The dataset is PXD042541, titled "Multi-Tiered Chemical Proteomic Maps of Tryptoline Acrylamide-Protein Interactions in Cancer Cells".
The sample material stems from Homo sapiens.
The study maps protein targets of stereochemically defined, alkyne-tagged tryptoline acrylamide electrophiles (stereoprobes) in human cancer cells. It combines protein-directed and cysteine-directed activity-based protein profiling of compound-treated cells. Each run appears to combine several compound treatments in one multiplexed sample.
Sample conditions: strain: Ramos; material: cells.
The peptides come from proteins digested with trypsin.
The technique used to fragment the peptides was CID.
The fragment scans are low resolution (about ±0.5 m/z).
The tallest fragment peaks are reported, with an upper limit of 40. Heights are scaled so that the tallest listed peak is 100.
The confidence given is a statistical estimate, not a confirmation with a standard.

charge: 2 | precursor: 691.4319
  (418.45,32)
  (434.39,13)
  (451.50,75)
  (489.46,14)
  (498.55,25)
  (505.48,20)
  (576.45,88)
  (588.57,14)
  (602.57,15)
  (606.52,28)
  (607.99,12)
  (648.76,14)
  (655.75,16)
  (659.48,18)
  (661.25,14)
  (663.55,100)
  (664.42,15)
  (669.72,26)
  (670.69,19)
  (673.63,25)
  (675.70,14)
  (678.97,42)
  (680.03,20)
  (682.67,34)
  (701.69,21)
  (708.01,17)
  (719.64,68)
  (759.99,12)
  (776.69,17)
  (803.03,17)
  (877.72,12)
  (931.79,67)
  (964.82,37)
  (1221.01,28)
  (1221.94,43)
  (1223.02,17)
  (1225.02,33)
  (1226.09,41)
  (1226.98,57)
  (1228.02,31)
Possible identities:
* [TMTpro]-LSTLPDK[TMTpro], 99%
Formula: C50[13C]14H110N10[15N]4O18; Calculated monoisotopic mass: 1380.8474 Da; Error: +1.4 ppm; Intensity explained: 46%; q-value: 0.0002; Protein match: Unconventional prefoldin RPB5 interactor 1 (URI1, O94763); Position in protein: 65-71; Protein's organism: Homo sapiens; Precursor neutral mass: 1380.849 Da; Order taken from the database: P5-D6
What each peak is:
* 451.50 = y_1
* 663.55 = y_3
* 776.69 = y_4
* 877.72 = y_5
* 964.82 = y_6
* 418.45 = b_1
* 505.48 = b_2
* 606.52 = b_3
* 719.64 = b_4
* 931.79 = b_6
* 434.39 = y_1-NH3
* 588.57 = b_3-H2O
* 701.69 = b_4-H2O
* 682.67 = prec-H2O^2
* 664.42 = y_3 M+1